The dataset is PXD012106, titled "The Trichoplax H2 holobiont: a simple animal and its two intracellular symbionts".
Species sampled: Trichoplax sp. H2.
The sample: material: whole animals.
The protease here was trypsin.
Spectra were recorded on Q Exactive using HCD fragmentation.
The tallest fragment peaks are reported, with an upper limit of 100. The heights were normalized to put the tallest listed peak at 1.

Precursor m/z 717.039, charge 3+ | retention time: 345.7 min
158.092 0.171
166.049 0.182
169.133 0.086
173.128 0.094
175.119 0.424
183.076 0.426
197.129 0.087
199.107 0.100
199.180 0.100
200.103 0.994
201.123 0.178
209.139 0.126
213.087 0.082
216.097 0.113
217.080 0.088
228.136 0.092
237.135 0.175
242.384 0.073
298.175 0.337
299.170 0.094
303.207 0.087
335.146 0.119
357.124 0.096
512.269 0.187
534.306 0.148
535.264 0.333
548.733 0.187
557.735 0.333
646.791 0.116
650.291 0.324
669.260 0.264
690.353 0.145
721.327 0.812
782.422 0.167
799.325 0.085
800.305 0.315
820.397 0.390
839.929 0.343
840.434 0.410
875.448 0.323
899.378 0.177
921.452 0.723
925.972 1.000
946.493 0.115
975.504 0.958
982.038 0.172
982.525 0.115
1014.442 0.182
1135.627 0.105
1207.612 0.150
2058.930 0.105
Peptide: AQVTADAILQDGRFEYPVR
Est. probability: 0.99
Lower-ranked matches: none found
Modifications: none
Molecular formula: C95H149N27O30
Monoisotopic mass: 2148.0964 Da
Explained intensity: 48%
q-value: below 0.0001
Source protein: SCP domain-containing protein (TRIADDRAFT_17540, B3SDH8)
Protein positions: 32-50
Neutral mass: 2148.095 Da
Peak labels: 158.092 = y(1)-NH3+; 169.133 = PV-CO internal; 173.128 = VT-CO internal; 175.119 = y(1)+; 183.076 = b(2)-NH3+; 197.129 = PV internal; 200.103 = b(2)+; 201.123 = VT internal; 299.170 = b(3)+; 512.269 = y(8)++; 534.306 = y(4)+; 690.353 = y(11)++; 782.422 = y(13)++; 839.929 = y(14)++; 840.434 = y(14)++ iso1; 875.448 = y(15)++; 925.972 = y(16)++; 975.504 = y(17)++